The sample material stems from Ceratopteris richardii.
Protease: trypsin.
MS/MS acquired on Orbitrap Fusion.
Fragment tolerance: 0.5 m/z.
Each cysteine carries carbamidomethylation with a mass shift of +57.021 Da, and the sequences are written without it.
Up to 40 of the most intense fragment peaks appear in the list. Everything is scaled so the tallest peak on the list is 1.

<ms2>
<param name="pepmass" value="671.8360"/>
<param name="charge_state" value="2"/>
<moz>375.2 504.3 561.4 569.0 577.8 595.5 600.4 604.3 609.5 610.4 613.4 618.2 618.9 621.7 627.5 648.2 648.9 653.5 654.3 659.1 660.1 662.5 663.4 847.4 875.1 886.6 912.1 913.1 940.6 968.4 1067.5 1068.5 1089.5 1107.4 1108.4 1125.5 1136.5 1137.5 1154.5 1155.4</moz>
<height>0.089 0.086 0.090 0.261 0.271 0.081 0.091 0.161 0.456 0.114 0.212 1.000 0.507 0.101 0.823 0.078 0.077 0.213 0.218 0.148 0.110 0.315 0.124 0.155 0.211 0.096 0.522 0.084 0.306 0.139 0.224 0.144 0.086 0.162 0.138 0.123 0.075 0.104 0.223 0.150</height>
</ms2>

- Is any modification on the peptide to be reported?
  The answer is no.

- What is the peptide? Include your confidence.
  KFVEGSANSFSVA (confidence 99%)

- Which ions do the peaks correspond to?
  968.4 is y10, 375.2 is b3 +KFV, 504.3 is b4 +E, 561.4 is b5 +G, 648.2 is b6 +S, 1154.5 is b11, 577.8 is b11^2, 627.5 is b12^2 +V, 1136.5 is b11-H2O, 1137.5 is b11-NH3, 1067.5 is y11 or b10, 662.5 is precursor-H2O^2, 1155.4 is b11 iso1